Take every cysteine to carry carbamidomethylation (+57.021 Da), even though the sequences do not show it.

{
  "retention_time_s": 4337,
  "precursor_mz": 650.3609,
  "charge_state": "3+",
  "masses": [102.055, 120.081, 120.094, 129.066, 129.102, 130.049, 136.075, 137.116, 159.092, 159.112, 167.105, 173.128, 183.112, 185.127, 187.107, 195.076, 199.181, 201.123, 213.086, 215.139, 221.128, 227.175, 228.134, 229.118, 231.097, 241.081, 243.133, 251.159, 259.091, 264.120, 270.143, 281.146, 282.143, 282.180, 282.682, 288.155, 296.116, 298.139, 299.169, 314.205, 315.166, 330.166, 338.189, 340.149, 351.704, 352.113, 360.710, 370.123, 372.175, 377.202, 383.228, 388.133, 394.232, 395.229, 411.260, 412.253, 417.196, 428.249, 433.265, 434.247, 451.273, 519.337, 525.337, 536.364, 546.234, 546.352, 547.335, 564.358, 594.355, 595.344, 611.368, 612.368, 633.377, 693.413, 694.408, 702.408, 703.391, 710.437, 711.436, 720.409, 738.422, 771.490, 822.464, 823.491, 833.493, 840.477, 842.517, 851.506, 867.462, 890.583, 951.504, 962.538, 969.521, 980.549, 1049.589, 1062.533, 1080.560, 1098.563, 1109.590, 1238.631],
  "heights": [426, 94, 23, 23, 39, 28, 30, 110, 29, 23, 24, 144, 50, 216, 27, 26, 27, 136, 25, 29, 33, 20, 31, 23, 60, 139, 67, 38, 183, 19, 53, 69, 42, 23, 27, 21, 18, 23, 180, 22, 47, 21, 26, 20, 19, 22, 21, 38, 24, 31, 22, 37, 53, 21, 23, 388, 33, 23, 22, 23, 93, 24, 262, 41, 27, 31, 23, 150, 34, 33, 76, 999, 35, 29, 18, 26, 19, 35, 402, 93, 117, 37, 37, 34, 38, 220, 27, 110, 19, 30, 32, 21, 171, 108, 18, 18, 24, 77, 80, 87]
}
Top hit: K[+8.0142]NSLISSLEEEVSILNR[+10.0083]
Confidence: very strong
Also possible: nothing close
Elemental formula: C70[13C]12H143N17[15N]6O30
Precursor mass error: +0.7 ppm
Explained intensity: 83%
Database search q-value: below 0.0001
From protein: Nuclear mitotic apparatus protein 1 (NUMA1, Q14980)
Position in protein: 1223-1239
Organism: Homo sapiens
Measured neutral mass: 1948.061 Da
Residues the ladder does not order: K1-N2
Identified fragments:
| m/z | ion |
|---|---|
| 185.127 | y1 |
| 299.169 | y2 |
| 412.253 | y3 |
| 525.337 | y4 |
| 612.368 | y5 |
| 711.436 | y6 |
| 840.477 | y7 |
| 969.521 | y8 |
| 1098.563 | y9 |
| 251.159 | b2 |
| 338.189 | b3 |
| 451.273 | b4 |
| 564.358 | b5 |
| 282.682 | b5^2+ |
| 738.422 | b7 |
| 851.506 | b8 |
| 980.549 | b9 |
| 1109.590 | b10 |
| 1238.631 | b11 |
| 282.143 | y2-17 |
| 395.229 | y3-17 |
| 594.355 | y5-18 |
| 595.344 | y5-17 |
| 694.408 | y6-17 |
| 822.464 | y7-18 |
| 951.504 | y8-18 |
| 1080.560 | y9-18 |
| 433.265 | b4-18 |
| 434.247 | b4-17 |
| 546.352 | b5-18 |
| 547.335 | b5-17 |
| 633.377 | b6-18 |
| 720.409 | b7-18 |
| 360.710 | b7-18^2+ |
| 833.493 | b8-18 |
| 962.538 | b9-18 |
| 536.364 | a5 |
| 159.112 | internal VS-28 |
| 173.128 | internal SL-28 |
| 183.112 | internal SL-18 |
| 187.107 | internal VS |
| 199.181 | internal LI-28 |
| 201.123 | internal SL |
| 215.139 | internal LE-28 |
| 227.175 | internal LI |
| 228.134 | internal LN |
| 229.118 | internal EV |
| 231.097 | internal EE-28 |
| 241.081 | internal EE-18 |
| 243.133 | internal LE |
| 259.091 | internal EE |
| 270.143 | internal ISS-18 |
| 288.155 | internal ISS |
| 314.205 | internal SLI |
| 315.166 | internal NSL |
| 330.166 | internal SLE |
| 370.123 | internal EEE-18 |
| 372.175 | internal LEE |
| 388.133 | internal EEE |
| 417.196 | internal SSLE |
| 428.249 | internal NSLI |
| 102.055 | imm(E) |

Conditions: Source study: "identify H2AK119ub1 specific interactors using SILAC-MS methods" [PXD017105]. Sampled organism(s): Homo sapiens. The sample: strain: HEK293T; material: nuclear extract pull-down; extract: mononucleosome pull-down, in-gel digest; bait: H2AK119ub1 mononucleosome and unmodified H2A mononucleosome mixed. The peptides result from digestion with trypsin. Fragmentation by HCD; spectra measured on Q Exactive.